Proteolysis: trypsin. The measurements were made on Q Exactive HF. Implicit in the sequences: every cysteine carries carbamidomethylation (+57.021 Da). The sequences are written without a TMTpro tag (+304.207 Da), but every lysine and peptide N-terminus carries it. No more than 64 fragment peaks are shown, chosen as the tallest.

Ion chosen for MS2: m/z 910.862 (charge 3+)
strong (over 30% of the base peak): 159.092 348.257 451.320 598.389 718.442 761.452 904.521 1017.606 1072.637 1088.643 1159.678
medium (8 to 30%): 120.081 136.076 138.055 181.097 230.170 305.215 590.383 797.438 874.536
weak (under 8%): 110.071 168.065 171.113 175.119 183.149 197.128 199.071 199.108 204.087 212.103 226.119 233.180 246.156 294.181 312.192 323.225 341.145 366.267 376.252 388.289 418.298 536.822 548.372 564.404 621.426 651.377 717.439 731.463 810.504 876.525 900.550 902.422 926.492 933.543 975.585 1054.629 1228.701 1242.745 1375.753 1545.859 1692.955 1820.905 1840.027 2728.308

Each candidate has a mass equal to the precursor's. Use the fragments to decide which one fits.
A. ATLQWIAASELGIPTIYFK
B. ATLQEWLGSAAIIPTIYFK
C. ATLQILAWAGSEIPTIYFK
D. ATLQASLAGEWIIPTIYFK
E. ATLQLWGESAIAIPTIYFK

A. b and y ions with a match: 17 for A, 11 for B, 11 for C, 12 for D and 12 for E.

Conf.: 0.99
Labelled peaks:
120.081,imm F
136.076,imm Y
159.092,imm W
171.113,internal-LG
181.097,internal-PT-H2O
199.108,internal-PT
294.181,internal-IPT-H2O
305.215,intact tag
312.192,internal-IPT
348.257,a(1)
376.252,b(1)
451.320,y(1)
536.822,y(6)(2+)
590.383,b(3)
598.389,y(2)
718.442,b(4)
761.452,y(3)
874.536,y(4)
876.525,a(5)
904.521,b(5)
975.585,y(5)
1017.606,b(6)
1054.629,y(6)-H2O
1072.637,y(6)
1088.643,b(7)
1159.678,b(8)
1228.701,b(9)-H2O
1242.745,y(8)
1375.753,b(10)
1545.859,b(12)
1840.027,b(15)-NH3